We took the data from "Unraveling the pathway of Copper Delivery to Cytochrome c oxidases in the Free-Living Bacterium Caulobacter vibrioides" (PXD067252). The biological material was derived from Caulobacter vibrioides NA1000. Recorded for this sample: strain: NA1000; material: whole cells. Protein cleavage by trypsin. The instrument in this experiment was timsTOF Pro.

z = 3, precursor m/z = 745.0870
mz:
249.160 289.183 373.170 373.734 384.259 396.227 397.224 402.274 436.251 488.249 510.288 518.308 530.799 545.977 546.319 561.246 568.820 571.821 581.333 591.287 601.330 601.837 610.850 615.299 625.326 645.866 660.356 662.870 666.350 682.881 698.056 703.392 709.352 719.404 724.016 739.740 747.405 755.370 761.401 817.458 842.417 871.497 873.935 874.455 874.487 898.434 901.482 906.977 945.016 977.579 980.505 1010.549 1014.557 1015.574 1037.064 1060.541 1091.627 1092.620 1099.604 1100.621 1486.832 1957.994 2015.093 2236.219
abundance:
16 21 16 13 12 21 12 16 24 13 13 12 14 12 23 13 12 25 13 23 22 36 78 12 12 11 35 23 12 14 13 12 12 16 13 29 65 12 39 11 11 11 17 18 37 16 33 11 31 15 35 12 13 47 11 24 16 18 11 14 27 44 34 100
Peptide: KVN[Deamidated]SAVFPGLQGGPLEHVIAAK [70%]
Peak identities: {"289.183": "y3", "373.170": "int(VN[Deamidated]SA)", "384.259": "y4-H2O", "396.227": "int(PGLQ)", "402.274": "y4", "546.319": "y11^2", "571.821": "b11^2", "601.330": "y12-H2O^2", "601.837": "y12-NH3^2", "747.405": "b7", "817.458": "y16^2", "901.482": "b9", "977.579": "y9", "1014.557": "b10", "1091.627": "y11", "1486.832": "y15"}